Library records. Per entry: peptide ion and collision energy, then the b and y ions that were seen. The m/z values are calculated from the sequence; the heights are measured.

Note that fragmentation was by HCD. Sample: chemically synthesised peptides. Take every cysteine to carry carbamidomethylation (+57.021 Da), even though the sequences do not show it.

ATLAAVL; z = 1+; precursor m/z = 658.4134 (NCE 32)
'173.092': 17 b2
'231.170': 22 y2
'286.176': 46 b3
'357.213': 100 b4
'428.250': 77 b5
'527.319': 10 b6

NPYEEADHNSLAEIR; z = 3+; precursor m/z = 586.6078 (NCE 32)
'175.119': 29 y1
'212.103': 18 b2
'288.203': 100 y2
'301.187': 1 y5(2+)
'375.166': 15 b3
'417.246': 20 y3
'470.254': 39 y8(2+)
'478.691': 13 b8(2+)
'488.283': 68 y4
'504.209': 4 b4
'527.767': 19 y9(2+)
'535.712': 3 b9(2+)
'563.286': 40 y10(2+)
'579.228': 4 b10(2+)
'601.367': 32 y5
'627.807': 75 y11(2+)
'688.399': 66 y6
'692.329': 93 y12(2+)
'773.860': 72 y13(2+)
'802.442': 59 y7
'819.316': 2 b7
'822.387': 11 y14(2+)
'939.501': 13 y8
'956.374': 2 b8
'1054.528': 7 y9
'1125.565': 5 y10
'1254.607': 2 y11

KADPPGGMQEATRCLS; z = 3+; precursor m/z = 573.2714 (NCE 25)
'106.050': 30 y1
'200.139': 4 b2
'219.134': 9 y2
'312.161': 8 b7(2+)
'315.166': 44 b3
'354.179': 4 y6(2+)
'377.681': 10 b8(2+)
'379.165': 7 y3
'412.219': 9 b4
'418.700': 4 y7(2+)
'441.711': 39 b9(2+)
'482.729': 17 y8(2+)
'506.232': 72 b10(2+)
'509.272': 4 b5
'535.266': 17 y4
'541.750': 38 b11(2+)
'566.293': 10 b6
'592.274': 13 b12(2+)
'623.315': 89 b7
'636.313': 62 y5
'653.798': 4 y12(2+)
'670.325': 33 b13(2+)
'702.324': 16 y13(2+)
'707.350': 70 y6
'750.340': 100 b14(2+)
'754.355': 71 b8
'806.882': 67 b15(2+)
'836.393': 61 y7
'882.414': 17 b9
'964.452': 13 y8
'1011.456': 6 b10

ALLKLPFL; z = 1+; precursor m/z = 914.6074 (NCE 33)
'185.128': 26 b2
'279.170': 6 y2
'298.213': 30 b3
'376.223': 20 y3
'426.307': 24 b4
'489.307': 12 y4
'539.392': 100 b5
'617.402': 7 y5
'636.444': 6 b6
'730.486': 4 y6

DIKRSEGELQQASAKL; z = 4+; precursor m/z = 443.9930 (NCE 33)
'132.102': 70 y1
'209.637': 5 y4(2+)
'229.118': 32 b2
'260.197': 100 y2
'300.677': 5 b5(2+)
'331.234': 38 y3
'365.198': 5 b6(2+)
'393.709': 10 b7(2+)
'418.266': 77 y4
'458.230': 80 b8(2+)
'489.303': 43 y5
'513.314': 5 b4
'514.772': 58 b9(2+)
'578.801': 32 b10(2+)
'587.309': 8 y11(2+)
'600.346': 30 b5
'617.362': 8 y6
'729.389': 10 b6
'786.410': 10 b7

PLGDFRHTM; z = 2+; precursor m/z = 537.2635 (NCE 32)
'150.058': 13 y1
'211.144': 11 b2
'251.106': 7 y2
'383.193': 7 b4
'388.165': 5 y3
'412.214': 6 b7(2+)
'488.737': 14 y8(2+)
'691.334': 55 y5
'806.361': 9 y6
'823.421': 6 b7
'863.383': 100 y7
'976.467': 52 y8

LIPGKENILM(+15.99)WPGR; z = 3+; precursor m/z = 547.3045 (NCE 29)
'165.100': 1 y3(2+)
'175.119': 2 y1
'227.175': 15 b2
'232.140': 2 y2
'329.193': 19 y3
'331.658': 2 y5(2+)
'376.719': 3 b7(2+)
'388.200': 2 y6(2+)
'515.273': 18 y4
'630.332': 5 y10(2+)
'658.843': 9 y11(2+)
'662.308': 19 y5
'707.369': 100 y12(2+)
'752.430': 5 b7
'763.911': 2 y13(2+)
'775.392': 12 y6
'888.476': 3 y7
'1002.519': 5 y8
'1131.562': 5 y9

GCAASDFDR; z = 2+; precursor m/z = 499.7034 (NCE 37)
'175.119': 65 y1
'218.059': 51 b2
'289.096': 23 b3
'290.146': 6 y2
'360.134': 1 b4
'437.214': 67 y3
'552.241': 15 y4
'639.273': 53 y5
'710.310': 73 y6
'781.348': 100 y7

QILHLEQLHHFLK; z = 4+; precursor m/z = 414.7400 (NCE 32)
'147.113': 94 y1
'242.150': 8 b2
'260.197': 48 y2
'272.666': 44 y4(2+)
'341.195': 27 y5(2+)
'397.737': 10 y6(2+)
'407.265': 41 y3
'434.575': 100 y10(3+)
'472.270': 35 y11(3+)
'526.288': 24 y8(2+)
'544.324': 86 y4
'582.830': 71 y9(2+)
'651.359': 35 y10(2+)
'681.383': 38 y5
'734.420': 27 b6
'794.467': 6 y6
'1051.568': 14 y8

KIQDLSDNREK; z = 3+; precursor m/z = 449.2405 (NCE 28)
'147.113': 22 y1
'242.186': 8 b2
'273.653': 57 y4(2+)
'276.155': 4 y2
'331.167': 10 y5(2+)
'370.245': 5 b3
'374.683': 20 y6(2+)
'431.225': 50 y7(2+)
'432.257': 4 y3
'485.272': 52 b4
'488.738': 13 y8(2+)
'546.299': 31 y4
'552.768': 59 y9(2+)
'598.356': 13 b5
'600.304': 17 b10(2+)
'609.310': 100 y10(2+)
'661.326': 33 y5
'748.358': 53 y6
'800.415': 13 b7
'861.442': 15 y7
'976.469': 27 y8

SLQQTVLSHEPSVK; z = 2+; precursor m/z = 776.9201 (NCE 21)
'147.113': 21 y1
'201.123': 15 b2
'246.181': 4 y2
'329.182': 24 b3
'333.213': 6 y3
'430.266': 100 y4
'457.241': 9 b4
'558.288': 18 b5
'559.309': 25 y5
'612.833': 18 y11(2+)
'654.333': 6 b12(2+)
'657.357': 21 b6
'676.862': 84 y12(2+)
'696.367': 29 y6
'703.867': 7 b13(2+)
'733.404': 9 y13(2+)
'770.441': 19 b7
'783.400': 72 y7
'857.473': 10 b8
'896.484': 78 y8
'994.532': 16 b9
'995.552': 32 y9
'1096.600': 44 y10
'1123.574': 78 b10
'1224.658': 28 y11
'1307.659': 4 b12
'1406.727': 24 b13

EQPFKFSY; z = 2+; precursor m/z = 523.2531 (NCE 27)
'182.081': 26 y1
'258.108': 25 b2
'269.113': 9 y2
'394.703': 73 y6(2+)
'416.182': 3 y3
'544.277': 16 y4
'691.345': 8 y5
'777.393': 1 b6
'788.398': 100 y6
'864.425': 3 b7

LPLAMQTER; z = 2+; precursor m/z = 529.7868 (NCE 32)
'175.119': 9 y1
'211.144': 39 b2
'304.162': 4 y2
'324.228': 5 b3
'332.658': 1 y5(2+)
'395.265': 5 b4
'405.209': 6 y3
'424.718': 2 y7(2+)
'473.245': 100 y8(2+)
'533.268': 13 y4
'664.308': 31 y5
'735.345': 76 y6
'848.429': 53 y7
'884.455': 2 b8
'945.482': 19 y8

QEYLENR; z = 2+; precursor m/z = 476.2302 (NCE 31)
'175.119': 22 y1
'258.108': 9 b2
'266.148': 2 y4(2+)
'289.162': 51 y2
'347.680': 2 y5(2+)
'418.204': 73 y3
'421.172': 2 b3
'531.289': 73 y4
'534.256': 1 b4
'694.352': 100 y5
'777.341': 2 b6
'823.394': 16 y6